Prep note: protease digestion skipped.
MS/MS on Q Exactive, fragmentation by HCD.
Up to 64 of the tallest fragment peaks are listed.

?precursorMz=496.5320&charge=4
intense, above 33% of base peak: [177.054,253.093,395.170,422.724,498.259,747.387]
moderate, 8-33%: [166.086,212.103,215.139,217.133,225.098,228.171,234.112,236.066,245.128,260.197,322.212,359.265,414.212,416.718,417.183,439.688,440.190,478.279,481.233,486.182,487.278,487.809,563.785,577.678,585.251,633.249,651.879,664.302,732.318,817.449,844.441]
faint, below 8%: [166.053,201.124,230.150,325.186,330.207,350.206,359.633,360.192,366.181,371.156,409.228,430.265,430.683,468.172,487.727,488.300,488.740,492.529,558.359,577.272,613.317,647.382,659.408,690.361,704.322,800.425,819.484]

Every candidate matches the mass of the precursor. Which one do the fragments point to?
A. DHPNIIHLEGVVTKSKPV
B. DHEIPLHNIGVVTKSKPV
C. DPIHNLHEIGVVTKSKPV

A (DHPNIIHLEGVVTKSKPV).

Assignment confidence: secure
Assignments: 215.139: y2, 225.098: a2, 253.093: b2, 330.207: y6++, 414.212: b7++, 430.265: y4, 558.359: y5, 563.785: b10++, 577.272: b5, 577.678: y16+++, 613.317: b11++, 647.382: y12++, 659.408: y6, 690.361: b6
Likely co-fragmented peptide: FPGSEDVKL, charge 2, m/z 496.26; its peaks: 245.128: b2, 260.197: y2, 359.265: y3, 633.249: b6, 732.318: b7, 747.387: y7, 844.441: y8